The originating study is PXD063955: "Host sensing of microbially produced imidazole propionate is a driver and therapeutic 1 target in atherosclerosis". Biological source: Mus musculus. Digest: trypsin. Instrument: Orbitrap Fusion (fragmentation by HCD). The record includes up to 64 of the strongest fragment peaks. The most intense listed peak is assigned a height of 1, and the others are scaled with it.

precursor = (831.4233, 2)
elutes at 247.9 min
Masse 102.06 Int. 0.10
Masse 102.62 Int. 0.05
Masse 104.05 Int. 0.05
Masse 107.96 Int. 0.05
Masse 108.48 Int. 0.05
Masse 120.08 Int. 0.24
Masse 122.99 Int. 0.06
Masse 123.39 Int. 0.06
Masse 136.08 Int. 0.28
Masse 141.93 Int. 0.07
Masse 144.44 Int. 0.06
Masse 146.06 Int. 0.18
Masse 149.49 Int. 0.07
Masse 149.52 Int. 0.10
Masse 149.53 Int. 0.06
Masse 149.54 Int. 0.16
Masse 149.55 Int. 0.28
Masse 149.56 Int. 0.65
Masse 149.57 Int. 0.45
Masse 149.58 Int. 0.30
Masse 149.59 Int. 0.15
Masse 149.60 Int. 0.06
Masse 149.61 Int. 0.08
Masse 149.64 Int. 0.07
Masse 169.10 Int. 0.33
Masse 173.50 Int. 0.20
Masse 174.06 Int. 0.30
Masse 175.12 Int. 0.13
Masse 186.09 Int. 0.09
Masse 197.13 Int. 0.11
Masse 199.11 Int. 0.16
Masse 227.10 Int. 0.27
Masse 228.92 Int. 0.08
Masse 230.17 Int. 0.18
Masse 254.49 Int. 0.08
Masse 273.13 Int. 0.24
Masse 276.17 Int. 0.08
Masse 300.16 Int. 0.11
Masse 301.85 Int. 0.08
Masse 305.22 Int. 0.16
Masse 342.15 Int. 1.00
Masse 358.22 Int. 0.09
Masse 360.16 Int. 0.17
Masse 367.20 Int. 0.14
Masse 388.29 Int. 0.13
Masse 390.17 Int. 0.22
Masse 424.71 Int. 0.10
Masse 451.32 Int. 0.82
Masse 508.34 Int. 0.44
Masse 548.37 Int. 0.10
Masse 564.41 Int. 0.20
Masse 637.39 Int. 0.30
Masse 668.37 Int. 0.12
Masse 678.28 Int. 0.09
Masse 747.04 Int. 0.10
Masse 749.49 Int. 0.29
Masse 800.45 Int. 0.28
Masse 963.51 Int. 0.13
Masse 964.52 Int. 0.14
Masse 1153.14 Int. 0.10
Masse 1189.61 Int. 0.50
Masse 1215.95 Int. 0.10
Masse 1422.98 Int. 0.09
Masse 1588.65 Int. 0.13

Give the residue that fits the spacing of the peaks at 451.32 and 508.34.
Gap 57.02: glycine (G), residue mass 57.02.

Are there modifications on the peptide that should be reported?
Yes, as follows: acetylation on the N-terminus and a TMTpro tag on K11.

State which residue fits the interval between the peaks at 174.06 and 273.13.
The two peaks differ by 99.07; this matches valine (V), residue mass 99.07.

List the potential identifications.
[Acetyl]-MVSIPEYYEGK[TMTpro] (99%)

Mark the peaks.
* 451.32 = y1+ +K[TMTpro]
* 508.34 = y2+ +G
* 637.39 = y3+ +E
* 800.45 = y4+ +Y
* 963.51 = y5+ +Y
* 1189.61 = y7+ +PE
* 174.06 = b1+ +[Acetyl]-M
* 273.13 = b2+ +V
* 360.16 = b3+ +S
* 342.15 = b3-H2O+
* 146.06 = a1+
* 390.17 = internal PEY
* 102.06 = E immonium
* 104.05 = M immonium
* 136.08 = Y immonium
* 305.22 = intact tag
* 964.52 = y5+ M+1

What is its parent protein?
Fatty acyl-CoA reductase 1 (Far1, Q922J9), residues 1 to 11.

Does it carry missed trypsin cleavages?
Count: 0.